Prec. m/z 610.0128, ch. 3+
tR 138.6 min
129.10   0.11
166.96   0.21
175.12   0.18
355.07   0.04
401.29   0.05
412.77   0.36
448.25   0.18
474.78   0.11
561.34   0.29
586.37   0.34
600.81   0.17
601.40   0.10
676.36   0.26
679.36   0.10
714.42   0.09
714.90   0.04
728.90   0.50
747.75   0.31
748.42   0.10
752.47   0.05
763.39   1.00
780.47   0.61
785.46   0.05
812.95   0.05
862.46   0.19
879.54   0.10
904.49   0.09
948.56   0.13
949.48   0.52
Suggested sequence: IAGRVPSVVSVSDLTTAR, 0.90
Modifications: none | Explained intensity: 57% | Precursor neutral mass: 1827.017 Da | Order not shown by the fragments: I1-V8, T15-A17
Fragment annotation: 175.12 is y1; 448.25 is y4; 474.78 is b10-H2O(2+); 561.34 is y5; 676.36 is y6; 752.47 is a8; 763.39 is y7; 780.47 is b8; 862.46 is y8; 879.54 is b9; 948.56 is b10-H2O; 949.48 is y9

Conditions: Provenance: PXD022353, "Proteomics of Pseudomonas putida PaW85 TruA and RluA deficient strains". The sample was sourced from Pseudomonas putida KT2440. Experimental condition: strain: PaW85 (KT2440 isogenic); material: whole cells; genotype: rluA deletion; medium: M9 glucose + casamino acids; time: mid-log phase. Proteolysis: trypsin. The data come from LTQ Orbitrap XL.